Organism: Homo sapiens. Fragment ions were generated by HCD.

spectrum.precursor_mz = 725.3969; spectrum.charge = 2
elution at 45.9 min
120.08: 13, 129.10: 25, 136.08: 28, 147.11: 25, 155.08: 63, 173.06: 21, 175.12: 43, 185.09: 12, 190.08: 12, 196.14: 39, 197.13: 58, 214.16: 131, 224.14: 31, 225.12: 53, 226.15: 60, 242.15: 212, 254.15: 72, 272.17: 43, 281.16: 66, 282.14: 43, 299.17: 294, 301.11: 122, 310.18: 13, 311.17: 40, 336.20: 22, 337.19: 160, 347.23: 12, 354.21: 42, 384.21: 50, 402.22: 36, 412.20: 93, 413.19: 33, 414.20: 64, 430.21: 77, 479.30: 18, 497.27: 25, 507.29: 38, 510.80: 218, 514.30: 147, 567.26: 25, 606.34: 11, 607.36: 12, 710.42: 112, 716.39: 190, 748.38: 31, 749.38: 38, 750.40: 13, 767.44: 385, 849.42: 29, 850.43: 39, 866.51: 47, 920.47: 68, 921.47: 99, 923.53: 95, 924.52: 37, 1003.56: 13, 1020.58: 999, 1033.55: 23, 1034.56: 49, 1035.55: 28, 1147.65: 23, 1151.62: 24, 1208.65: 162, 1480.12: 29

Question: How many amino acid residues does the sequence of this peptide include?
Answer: It contains 14 residues.

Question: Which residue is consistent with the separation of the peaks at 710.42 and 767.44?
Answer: A gap of 57.02 fits glycine (G), residue mass 57.02.

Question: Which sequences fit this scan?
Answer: QLGMPGVGPVPLER
Certainty: 99%

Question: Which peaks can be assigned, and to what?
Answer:
155.08 → internal-PG
175.12 → y1
197.13 → internal-PV
214.16 → a2
224.14 → b2-H2O
225.12 → b2-NH3
242.15 → b2
254.15 → internal-PGV
281.16 → b3-H2O
282.14 → b3-NH3
299.17 → b3
311.17 → internal-PGVG
402.22 → a4
412.20 → b4-H2O
413.19 → b4-NH3
430.21 → b4
497.27 → y4-NH3
507.29 → internal-PGVGPV
510.80 → y10++
514.30 → y4
567.26 → b6-NH3
710.42 → y6
716.39 → precursor-H2O++
767.44 → y7
866.51 → y8
923.53 → y9
1003.56 → y10-NH3
1020.58 → y10
1033.55 → b11
1151.62 → y11
1208.65 → y12

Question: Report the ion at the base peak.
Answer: Peak m/z 1020.58 -> y10: the last 10 residues (PGVGPVPLER), charge 1+.

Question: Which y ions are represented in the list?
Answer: y1, y4, y6, y7, y8, y9, y10, y11 and y12.

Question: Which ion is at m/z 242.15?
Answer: The peak at m/z 242.15 comes from b2, that is, the first 2 residues (QL), charge 1+.

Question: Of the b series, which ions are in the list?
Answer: b2, b3, b4 and b11.